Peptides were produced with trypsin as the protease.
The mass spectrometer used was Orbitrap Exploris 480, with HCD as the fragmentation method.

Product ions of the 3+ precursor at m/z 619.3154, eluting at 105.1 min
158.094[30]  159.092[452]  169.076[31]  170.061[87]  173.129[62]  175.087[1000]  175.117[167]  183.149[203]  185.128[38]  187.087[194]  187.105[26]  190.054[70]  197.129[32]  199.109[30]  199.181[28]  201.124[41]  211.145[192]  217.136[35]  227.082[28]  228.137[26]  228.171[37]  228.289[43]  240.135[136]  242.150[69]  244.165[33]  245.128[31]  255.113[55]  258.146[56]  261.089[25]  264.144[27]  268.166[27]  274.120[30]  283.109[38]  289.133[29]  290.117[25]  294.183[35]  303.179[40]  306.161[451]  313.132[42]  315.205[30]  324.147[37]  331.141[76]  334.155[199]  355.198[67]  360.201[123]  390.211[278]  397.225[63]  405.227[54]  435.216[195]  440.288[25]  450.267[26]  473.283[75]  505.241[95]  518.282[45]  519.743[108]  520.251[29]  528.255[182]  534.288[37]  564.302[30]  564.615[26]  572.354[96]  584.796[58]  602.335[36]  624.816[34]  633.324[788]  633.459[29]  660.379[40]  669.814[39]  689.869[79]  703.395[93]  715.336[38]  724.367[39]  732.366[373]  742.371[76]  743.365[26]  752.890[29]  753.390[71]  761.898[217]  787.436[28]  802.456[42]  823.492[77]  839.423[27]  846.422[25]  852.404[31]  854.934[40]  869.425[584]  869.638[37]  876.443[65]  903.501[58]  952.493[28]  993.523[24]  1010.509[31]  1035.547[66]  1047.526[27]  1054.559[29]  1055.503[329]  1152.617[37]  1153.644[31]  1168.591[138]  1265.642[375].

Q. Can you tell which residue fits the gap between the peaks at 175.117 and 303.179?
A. With a residue mass of 128.059, glutamine (Q) matches the gap of 128.062.

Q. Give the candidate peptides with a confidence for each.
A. {"FWGSLPLWHNLDSQR": "99%"}

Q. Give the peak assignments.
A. [(158.09, "y1-NH3"), (159.09, "immonium W"), (173.13, "int. SL-CO"), (175.12, "y1"), (183.15, "int. LP-CO"), (201.12, "int. SL"), (211.15, "int. LP"), (240.14, "int. GSL-H2O"), (258.15, "int. GSL"), (303.18, "y2"), (306.16, "a2"), (313.13, "int. WGS-H2O"), (324.15, "int. WH"), (331.14, "int. WGS"), (334.16, "b2"), (355.20, "int. GSLP"), (390.21, "y3"), (397.23, "int. PLW"), (435.22, "y7 2+"), (505.24, "y4"), (519.74, "y8-NH3 2+"), (528.26, "y8 2+"), (534.29, "int. PLWH"), (584.80, "y9 2+"), (624.82, "y10-NH3 2+"), (633.32, "y10 2+"), (689.87, "y11 2+"), (715.34, "y6-NH3"), (732.37, "y6"), (752.89, "y13-H2O 2+"), (761.90, "y13 2+"), (846.42, "y14-NH3 2+"), (852.40, "y7-NH3"), (854.93, "y14 2+"), (869.43, "y7"), (1055.50, "y8"), (1168.59, "y9"), (1265.64, "y10")]

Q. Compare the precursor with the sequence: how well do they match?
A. A theoretical m/z of 619.3128 puts the error at +4.2 ppm.